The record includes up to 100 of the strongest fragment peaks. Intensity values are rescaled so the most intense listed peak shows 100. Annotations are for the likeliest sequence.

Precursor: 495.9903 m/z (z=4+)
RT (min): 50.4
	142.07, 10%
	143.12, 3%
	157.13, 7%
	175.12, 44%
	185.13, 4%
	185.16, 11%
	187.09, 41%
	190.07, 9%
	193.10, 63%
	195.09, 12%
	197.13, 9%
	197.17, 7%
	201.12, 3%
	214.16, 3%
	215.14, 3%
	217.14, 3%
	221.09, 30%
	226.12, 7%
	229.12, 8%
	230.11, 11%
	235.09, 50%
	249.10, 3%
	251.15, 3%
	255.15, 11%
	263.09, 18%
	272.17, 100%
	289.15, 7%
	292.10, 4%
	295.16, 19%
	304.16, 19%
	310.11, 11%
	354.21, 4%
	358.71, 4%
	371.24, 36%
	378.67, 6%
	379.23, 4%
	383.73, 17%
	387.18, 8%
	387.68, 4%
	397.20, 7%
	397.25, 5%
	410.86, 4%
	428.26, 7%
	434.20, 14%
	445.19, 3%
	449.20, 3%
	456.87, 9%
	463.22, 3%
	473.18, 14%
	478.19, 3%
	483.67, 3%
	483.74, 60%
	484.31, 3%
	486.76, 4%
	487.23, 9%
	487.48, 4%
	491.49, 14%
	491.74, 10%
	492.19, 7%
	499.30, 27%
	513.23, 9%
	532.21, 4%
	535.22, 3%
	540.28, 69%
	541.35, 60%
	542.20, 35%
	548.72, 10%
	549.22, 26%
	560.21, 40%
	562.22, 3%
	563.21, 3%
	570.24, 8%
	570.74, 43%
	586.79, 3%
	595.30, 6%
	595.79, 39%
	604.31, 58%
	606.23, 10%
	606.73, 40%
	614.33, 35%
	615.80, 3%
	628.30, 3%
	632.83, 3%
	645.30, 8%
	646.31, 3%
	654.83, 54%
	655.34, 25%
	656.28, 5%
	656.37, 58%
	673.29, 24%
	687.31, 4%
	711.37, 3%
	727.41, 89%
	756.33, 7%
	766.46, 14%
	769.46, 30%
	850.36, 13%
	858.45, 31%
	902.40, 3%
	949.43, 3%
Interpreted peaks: y1 at 175.12; b2 at 195.09; b3-H2O at 292.10; y4^2 at 295.16; y2 at 304.16; b3 at 310.11; b7-H2O^2 at 378.67; b7^2 at 387.68; y6^2 at 434.20; a4 at 445.19; b4 at 473.18; y7^2 at 483.74; precursor-H2O^4 at 491.49; precursor-NH3^4 at 491.74; a5 at 532.21; y8^2 at 540.28; b5-H2O at 542.20; b5 at 560.21; y9-H2O^2 at 595.30; y9-NH3^2 at 595.79; y9^2 at 604.31; a6 at 645.30; y10-NH3^2 at 646.31; y10^2 at 654.83; b6 at 673.29; y5-NH3 at 687.31; y11^2 at 711.37; b7-H2O at 756.33; y6-NH3 at 850.36; b8 at 902.40; y7-NH3 at 949.43
Top hit: HGDYSLTQIVYDREER (almost certain, 99%)
PTMs: none; Precursor mass error: -0.8 ppm; Explained intensity: 35%; Bond coverage: 12 of 15; Taxon: Paracoccus denitrificans

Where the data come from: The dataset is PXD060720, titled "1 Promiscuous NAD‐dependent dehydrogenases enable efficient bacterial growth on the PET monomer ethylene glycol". This one is from Paracoccus denitrificans SD1. The sample: material: cells. Proteolysis was carried out with trypsin. For these measurements the instrument was Orbitrap Exploris 480 and fragmentation was done by HCD.